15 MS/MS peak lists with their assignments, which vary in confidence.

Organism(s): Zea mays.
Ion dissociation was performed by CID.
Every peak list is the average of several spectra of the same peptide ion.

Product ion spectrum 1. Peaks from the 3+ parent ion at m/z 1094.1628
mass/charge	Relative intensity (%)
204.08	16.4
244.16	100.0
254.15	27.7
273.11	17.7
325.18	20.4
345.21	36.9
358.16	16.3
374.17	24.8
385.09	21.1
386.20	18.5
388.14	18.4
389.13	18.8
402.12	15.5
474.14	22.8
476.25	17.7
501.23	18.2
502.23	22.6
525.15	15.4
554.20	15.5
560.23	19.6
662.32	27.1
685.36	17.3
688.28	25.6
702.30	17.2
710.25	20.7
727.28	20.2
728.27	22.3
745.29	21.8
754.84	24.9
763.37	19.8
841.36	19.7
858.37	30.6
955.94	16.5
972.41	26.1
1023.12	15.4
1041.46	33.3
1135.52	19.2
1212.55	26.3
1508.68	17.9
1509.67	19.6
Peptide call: LTGNDDEINLNGDGSEKPEFGEWTWMTPK
Probability: 90%
Other possibilities: none
Peak assignments:
y2	244.16
y3	345.21
y4	476.25
y5	662.32
y6	763.37
y9	1135.52
y12	1508.68
y12²⁺	754.84
y18²⁺	1041.46
b4	386.20
b5	501.23
b7	745.29
b8	858.37
b9	972.41
b3-H2O	254.15
b7-H2O	727.28
b7-NH3	728.27
b8-NH3	841.36
int(TGN)	273.11
int(DEI)	358.16
int(PEF)	374.17
int(TGND)	388.14
int(DGSE)	389.13
int(GNDD)	402.12
int(NDDE)	474.14
int(PEFGE)	560.23
y12 13C	1509.67

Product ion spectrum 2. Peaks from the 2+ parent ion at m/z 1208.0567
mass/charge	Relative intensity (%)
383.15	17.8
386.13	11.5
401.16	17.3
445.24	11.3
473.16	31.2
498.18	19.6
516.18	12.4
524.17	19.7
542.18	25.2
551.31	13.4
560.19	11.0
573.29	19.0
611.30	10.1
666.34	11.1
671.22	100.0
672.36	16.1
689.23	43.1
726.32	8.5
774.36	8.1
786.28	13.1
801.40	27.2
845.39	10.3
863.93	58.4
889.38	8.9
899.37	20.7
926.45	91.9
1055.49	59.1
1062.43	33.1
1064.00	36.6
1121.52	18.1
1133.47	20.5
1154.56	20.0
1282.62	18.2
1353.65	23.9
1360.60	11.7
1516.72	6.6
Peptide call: (ac)-MDPSSEPLYAQVEPYDSGFLK
Probability: 99%
Other possibilities: none
Peak assignments:
y5	551.31
y6	666.34
y8	926.45
y9	1055.49
y10	1154.56
y11	1282.62
y12	1353.65
y13	1516.72
y15²⁺	863.93
y19²⁺	1064.00
y20²⁺	1121.52
b3	386.13
b4	473.16
b5	560.19
b6	689.23
b7	786.28
b8	899.37
b9	1062.43
b10	1133.47
b12	1360.60
b5-H2O	542.18
b6-H2O	671.22
int(PSSE)	401.16
int(PLYA)	445.24
int(PLYAQ)	573.29
int(PSSEPL)	611.30
int(PLYAQV)	672.36

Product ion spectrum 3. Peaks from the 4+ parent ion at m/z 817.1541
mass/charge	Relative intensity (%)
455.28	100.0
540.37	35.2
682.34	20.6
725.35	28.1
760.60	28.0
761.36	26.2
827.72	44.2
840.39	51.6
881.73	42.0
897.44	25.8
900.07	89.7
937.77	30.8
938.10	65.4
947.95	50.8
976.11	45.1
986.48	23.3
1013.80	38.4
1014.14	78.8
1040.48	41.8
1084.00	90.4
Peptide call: LLLDIGC(cam)GSGLSGETLTEHGHHWIGYDISK
Probability: 90%
Other possibilities: none
Peak assignments:
y6	682.34
y12²⁺	725.35
y14²⁺	840.39
y18²⁺	1040.48
y19²⁺	1084.00
y23³⁺	827.72
y25³⁺	900.07
y26³⁺	937.77
y27³⁺	976.11
y28³⁺	1013.80
y28⁴⁺	760.60
b4	455.28
b10	986.48
y26³⁺ 13C	938.10
y28³⁺ 13C	1014.14

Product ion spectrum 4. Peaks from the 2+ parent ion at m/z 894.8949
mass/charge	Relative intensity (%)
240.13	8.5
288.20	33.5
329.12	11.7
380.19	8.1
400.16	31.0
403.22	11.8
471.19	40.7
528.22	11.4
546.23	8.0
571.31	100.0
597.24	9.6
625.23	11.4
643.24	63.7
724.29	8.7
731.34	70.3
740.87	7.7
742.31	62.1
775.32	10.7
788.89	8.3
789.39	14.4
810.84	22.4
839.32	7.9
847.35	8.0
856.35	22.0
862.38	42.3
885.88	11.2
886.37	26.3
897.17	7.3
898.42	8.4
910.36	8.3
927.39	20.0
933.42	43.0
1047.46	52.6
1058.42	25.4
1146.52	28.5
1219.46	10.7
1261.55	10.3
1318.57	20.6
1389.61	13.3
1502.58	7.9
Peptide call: PAAC(cam)AGDVNAMC(cam)PADLR
Probability: 99%
Other possibilities: none
Peak assignments:
y2	288.20
y3	403.22
y5	571.31
y6	731.34
y7	862.38
y8	933.42
y9	1047.46
y10	1146.52
y11	1261.55
y12	1318.57
y13	1389.61
y14²⁺	775.32
y15²⁺	810.84
b3	240.13
b4	400.16
b5	471.19
b6	528.22
b7	643.24
b8	742.31
b9	856.35
b10	927.39
b11	1058.42
b7-H2O	625.23
b8-H2O	724.29
b9-NH3	839.32
b10-NH3	910.36
precursor-H2O²⁺	885.88
precursor-NH3²⁺	886.37
int(C(cam)PA)	329.12

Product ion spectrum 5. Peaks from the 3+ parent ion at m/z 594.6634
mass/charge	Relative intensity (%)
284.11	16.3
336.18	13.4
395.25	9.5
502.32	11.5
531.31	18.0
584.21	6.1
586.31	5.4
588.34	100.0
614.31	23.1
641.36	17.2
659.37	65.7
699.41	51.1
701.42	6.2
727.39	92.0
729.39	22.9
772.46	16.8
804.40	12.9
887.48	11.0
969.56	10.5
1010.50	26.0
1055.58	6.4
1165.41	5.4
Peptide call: LN(deam)GLSGALPADLASAAALR
Probability: 90%
Other possibilities: none
Peak assignments:
y6	588.34
y7	659.37
y8	772.46
y9	887.48
y11	1055.58
b7	614.31
b8	727.39
b11	1010.50
y7-H2O	641.36
a7	586.31
int(PAD)	284.11

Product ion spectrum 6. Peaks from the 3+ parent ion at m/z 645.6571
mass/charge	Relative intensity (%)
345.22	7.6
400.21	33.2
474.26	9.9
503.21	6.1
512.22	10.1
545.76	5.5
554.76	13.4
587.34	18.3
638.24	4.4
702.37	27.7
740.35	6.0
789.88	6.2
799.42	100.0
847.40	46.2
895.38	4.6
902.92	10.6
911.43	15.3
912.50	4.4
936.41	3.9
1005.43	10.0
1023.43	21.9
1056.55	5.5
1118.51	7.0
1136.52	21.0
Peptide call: LQDVNHGN(deam)GSLPDIEGIR
Probability: 80%
Other possibilities: LQDVN(deam)HGNGSLPDIEGIR (20%)
The fragments leave the site open.
Peak assignments, taking the likeliest candidate:
y3	345.22
y4	474.26
y5	587.34
y6	702.37
y7	799.42
y7²⁺	400.21
y8	912.50
y10	1056.55
y14²⁺	740.35
y15²⁺	789.88
y16²⁺	847.40
y17²⁺	911.43
b9	936.41
b10	1023.43
b10²⁺	512.22
b11	1136.52
y17-NH3²⁺	902.92
b10-H2O	1005.43
b10-H2O²⁺	503.21
b11-H2O	1118.51

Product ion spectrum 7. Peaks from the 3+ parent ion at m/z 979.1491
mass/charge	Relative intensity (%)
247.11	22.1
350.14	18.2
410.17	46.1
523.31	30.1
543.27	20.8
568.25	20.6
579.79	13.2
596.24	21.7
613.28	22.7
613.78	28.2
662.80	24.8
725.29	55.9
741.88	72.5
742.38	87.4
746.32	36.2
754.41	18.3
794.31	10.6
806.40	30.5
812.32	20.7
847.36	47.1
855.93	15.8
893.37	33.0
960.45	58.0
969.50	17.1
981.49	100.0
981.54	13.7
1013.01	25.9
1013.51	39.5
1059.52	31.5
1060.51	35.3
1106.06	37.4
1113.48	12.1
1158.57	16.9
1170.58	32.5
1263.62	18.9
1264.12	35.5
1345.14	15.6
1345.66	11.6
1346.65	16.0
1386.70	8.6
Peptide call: M(ox)VYWESVSNLVEPGGIVVITSC(cam)NHTK
Probability: 99%
Other possibilities: none
Peak assignments:
y6	746.32
y7	847.36
y8	960.45
y9	1059.52
y10	1158.57
y10²⁺	579.79
y14²⁺	741.88
y15²⁺	806.40
y16²⁺	855.93
y18²⁺	969.50
y19²⁺	1013.01
y21²⁺	1106.06
y22²⁺	1170.58
y23²⁺	1263.62
y24²⁺	1345.14
b2	247.11
b3	410.17
b4	596.24
b5	725.29
b6	812.32
b6-H2O	794.31
b7-H2O	893.37
a4	568.25
int(YW)	350.14
int(PGGIVV)	523.31
y14²⁺ 13C	742.38
y19²⁺ 13C	1013.51
y9 13C	1060.51
y23²⁺ 13C	1264.12
y24²⁺ 13C	1345.66

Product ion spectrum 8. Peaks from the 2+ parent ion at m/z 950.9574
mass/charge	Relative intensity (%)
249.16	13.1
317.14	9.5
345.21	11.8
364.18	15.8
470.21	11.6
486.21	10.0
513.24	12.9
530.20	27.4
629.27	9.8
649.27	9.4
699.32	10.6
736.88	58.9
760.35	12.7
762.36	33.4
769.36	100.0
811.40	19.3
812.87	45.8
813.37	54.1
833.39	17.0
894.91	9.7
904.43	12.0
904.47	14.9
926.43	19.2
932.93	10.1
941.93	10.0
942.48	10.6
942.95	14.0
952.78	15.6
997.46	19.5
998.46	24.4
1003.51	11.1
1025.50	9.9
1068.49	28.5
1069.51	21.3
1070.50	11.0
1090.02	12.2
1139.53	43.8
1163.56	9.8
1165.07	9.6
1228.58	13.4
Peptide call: LYSPSDVAAADGFFDVAR
Probability: 90%
Other possibilities: none
Peak assignments:
y3	345.21
y7	811.40
y8	926.43
y9	997.46
y10	1068.49
y11	1139.53
y15²⁺	769.36
y16²⁺	812.87
b3	364.18
b7	762.36
b8	833.39
b9	904.43
y15-H2O²⁺	760.35
a2	249.16
precursor-H2O²⁺	941.93
int(PSDVA)	470.21
y16²⁺ 13C	813.37
y9 13C	998.46

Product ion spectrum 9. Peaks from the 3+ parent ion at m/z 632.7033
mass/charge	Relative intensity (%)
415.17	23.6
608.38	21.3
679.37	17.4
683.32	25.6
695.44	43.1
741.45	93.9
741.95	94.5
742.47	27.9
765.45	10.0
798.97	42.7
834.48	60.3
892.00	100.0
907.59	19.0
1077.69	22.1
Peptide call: LN(deam)ADPAVHGILVQLPLPK
Probability: 90%
Other possibilities: none
Peak assignments:
y6	695.44
y8	907.59
y10	1077.69
y14²⁺	741.45
y15²⁺	798.97
y16²⁺	834.48
y17²⁺	892.00
b4	415.17
y14²⁺ 13C	741.95

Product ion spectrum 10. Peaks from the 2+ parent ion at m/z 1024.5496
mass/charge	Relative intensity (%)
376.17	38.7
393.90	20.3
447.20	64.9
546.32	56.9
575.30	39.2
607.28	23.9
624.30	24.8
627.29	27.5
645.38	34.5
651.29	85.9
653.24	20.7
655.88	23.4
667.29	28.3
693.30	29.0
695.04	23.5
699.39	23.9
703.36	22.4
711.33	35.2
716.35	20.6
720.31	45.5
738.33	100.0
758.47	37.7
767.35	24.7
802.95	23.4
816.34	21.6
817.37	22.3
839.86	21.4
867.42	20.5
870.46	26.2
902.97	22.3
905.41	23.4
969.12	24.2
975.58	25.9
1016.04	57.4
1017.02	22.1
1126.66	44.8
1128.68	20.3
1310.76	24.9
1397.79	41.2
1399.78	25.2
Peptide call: LMMAGFSPSPLSALVNATIK
Probability: 90%
Other possibilities: none
Peak assignments:
y5	546.32
y6	645.38
y7	758.47
y11	1126.66
y13	1310.76
y13²⁺	655.88
y14	1397.79
y14²⁺	699.39
b3	376.17
b4	447.20
b6	651.29
b7	738.33
b7-H2O	720.31
b8-H2O	817.37
precursor-NH3²⁺	1016.04

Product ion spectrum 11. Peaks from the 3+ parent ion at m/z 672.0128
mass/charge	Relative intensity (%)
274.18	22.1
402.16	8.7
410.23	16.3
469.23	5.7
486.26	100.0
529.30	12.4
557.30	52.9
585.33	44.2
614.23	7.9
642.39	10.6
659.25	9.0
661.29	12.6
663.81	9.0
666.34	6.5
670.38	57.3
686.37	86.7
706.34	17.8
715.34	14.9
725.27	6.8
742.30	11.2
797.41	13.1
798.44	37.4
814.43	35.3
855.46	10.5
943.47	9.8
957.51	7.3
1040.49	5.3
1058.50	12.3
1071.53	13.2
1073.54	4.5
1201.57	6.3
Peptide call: PAIQFIQGTDEQTVPDVR
Probability: 99%
Other possibilities: none
Peak assignments:
y2	274.18
y4	486.26
y5	585.33
y6	686.37
y7	814.43
y8	943.47
y9	1058.50
b4	410.23
b5	557.30
b6	670.38
b7	798.44
b8	855.46
b10	1071.53
y4-NH3	469.23
y7-NH3	797.41
y9-H2O	1040.49
y12-H2O²⁺	663.81
a5	529.30
a6	642.39
int(QGTD)	402.16

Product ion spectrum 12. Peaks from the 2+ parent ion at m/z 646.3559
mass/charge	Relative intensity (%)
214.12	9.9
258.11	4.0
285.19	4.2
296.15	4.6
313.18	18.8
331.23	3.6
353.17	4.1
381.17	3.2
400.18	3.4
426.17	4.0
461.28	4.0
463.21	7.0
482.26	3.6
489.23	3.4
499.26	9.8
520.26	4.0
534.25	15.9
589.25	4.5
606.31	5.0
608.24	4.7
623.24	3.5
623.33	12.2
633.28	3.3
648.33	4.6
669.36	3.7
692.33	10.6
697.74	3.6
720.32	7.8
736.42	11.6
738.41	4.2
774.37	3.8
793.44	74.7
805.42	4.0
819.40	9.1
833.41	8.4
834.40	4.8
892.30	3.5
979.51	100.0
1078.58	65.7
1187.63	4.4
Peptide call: NVVWGLYEAIK
Probability: 99%
Other possibilities: none
Peak assignments:
y3	331.23
y5	623.33
y6	736.42
y7	793.44
y8	979.51
y9	1078.58
b2	214.12
b3	313.18
b4	499.26
b6	669.36
y5-NH3	606.31
b3-NH3	296.15
a3	285.19
int(GLYE)	463.21

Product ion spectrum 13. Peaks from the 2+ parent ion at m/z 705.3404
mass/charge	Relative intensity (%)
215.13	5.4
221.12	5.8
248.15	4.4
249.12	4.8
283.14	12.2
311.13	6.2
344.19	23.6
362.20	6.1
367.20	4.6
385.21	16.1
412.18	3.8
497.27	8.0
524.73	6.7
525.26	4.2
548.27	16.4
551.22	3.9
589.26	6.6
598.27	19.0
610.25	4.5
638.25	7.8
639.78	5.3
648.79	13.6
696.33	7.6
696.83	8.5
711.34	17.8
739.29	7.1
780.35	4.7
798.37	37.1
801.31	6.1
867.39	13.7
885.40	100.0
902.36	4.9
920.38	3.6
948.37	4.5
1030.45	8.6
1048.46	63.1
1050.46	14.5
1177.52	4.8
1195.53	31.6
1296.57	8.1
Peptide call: LTFYSSYYHTK
Probability: 99%
Other possibilities: none
Peak assignments:
y2	248.15
y3	385.21
y4	548.27
y5	711.34
y6	798.37
y7	885.40
y8	1048.46
y8²⁺	524.73
y9	1195.53
y9²⁺	598.27
y10	1296.57
y10²⁺	648.79
b2	215.13
b3	362.20
b4	525.26
y3-H2O	367.20
y6-H2O	780.35
y7-H2O	867.39
y8-H2O	1030.45
y9-H2O	1177.52
y9-H2O²⁺	589.26
y10-H2O²⁺	639.78
b3-H2O	344.19
a4	497.27
precursor-H2O²⁺	696.33
int(TF-CO)	221.12
int(TF)	249.12
int(FY-CO)	283.14
int(FY)	311.13
int(TFY)	412.18
int(SYYH)	551.22
precursor-H2O²⁺ 13C	696.83

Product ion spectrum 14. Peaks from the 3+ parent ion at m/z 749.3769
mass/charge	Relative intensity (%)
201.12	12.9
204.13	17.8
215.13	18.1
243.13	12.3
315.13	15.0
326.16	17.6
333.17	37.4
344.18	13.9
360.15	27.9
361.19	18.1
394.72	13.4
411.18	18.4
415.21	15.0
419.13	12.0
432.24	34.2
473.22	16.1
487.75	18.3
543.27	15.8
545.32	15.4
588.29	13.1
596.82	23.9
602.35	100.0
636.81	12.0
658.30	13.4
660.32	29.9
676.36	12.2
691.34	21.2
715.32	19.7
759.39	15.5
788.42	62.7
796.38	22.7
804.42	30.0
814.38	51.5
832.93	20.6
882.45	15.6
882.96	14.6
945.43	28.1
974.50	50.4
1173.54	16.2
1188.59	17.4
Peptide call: LTEAGADGVMIDVWWGLVEGK
Probability: 99%
Other possibilities: none
Peak assignments:
y2	204.13
y3	333.17
y4	432.24
y5	545.32
y6	602.35
y7	788.42
y7²⁺	394.72
y8	974.50
y8²⁺	487.75
y10	1188.59
b2	215.13
b3	344.18
b4	415.21
b6	543.27
b7	658.30
b8	715.32
b9	814.38
b10	945.43
b12	1173.54
b3-H2O	326.16
b9-H2O	796.38
int(AGAD)	315.13
int(MID)	360.15

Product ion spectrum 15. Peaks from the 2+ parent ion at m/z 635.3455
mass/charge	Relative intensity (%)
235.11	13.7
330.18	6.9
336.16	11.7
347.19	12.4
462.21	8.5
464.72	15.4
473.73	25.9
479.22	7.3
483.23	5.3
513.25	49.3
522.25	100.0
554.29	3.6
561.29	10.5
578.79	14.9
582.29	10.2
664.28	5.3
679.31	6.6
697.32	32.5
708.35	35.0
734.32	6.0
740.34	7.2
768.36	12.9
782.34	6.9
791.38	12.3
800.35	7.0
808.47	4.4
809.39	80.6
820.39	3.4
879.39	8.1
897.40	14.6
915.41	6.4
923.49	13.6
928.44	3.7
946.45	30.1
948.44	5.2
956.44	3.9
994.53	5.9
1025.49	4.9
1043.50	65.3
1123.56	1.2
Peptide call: LLPHTFVDAEK
Probability: 99%
Other possibilities: none
Peak assignments:
y3	347.19
y4	462.21
y5	561.29
y6	708.35
y7	809.39
y8	946.45
y8²⁺	473.73
y9	1043.50
y9²⁺	522.25
y10²⁺	578.79
b7	808.47
b8	923.49
b9	994.53
b10	1123.56
y7-H2O	791.38
y8-H2O	928.44
y8-H2O²⁺	464.72
y9-H2O	1025.49
y9-H2O²⁺	513.25
int(PH)	235.11
int(PHT)	336.16
int(PHTF)	483.23
int(PHTFV)	582.29
int(PHTFVD)	697.32